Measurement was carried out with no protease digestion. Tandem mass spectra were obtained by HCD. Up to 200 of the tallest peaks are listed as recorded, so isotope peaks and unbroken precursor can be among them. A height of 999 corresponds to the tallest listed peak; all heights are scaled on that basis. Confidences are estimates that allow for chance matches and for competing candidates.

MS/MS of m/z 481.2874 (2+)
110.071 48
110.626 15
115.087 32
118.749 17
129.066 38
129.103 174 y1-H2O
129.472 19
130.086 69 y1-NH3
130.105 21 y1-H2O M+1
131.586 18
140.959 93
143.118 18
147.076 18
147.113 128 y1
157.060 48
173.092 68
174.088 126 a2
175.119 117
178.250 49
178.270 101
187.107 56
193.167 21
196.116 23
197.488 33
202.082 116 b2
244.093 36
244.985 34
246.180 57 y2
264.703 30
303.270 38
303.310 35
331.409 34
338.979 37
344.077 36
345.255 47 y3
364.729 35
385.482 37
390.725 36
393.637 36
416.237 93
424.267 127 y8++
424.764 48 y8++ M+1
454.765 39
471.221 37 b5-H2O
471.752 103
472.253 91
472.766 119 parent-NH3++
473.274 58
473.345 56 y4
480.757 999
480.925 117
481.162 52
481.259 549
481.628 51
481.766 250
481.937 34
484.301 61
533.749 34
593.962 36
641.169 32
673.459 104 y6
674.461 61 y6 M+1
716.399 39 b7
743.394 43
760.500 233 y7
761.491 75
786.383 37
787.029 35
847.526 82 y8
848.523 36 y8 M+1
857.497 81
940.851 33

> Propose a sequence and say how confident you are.
NSSSIKVVK
ID confidence: secure
Other candidates: -

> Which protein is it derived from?
Serine protease FAM111A (FAM111A, Q96PZ2), residues 340 to 348.

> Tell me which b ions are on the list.
b2 and b7.

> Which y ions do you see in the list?
y1, y2, y3, y4, y6, y7 and y8.

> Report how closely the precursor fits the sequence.
theoretical_mz=481.2875; error=-0.2 ppm.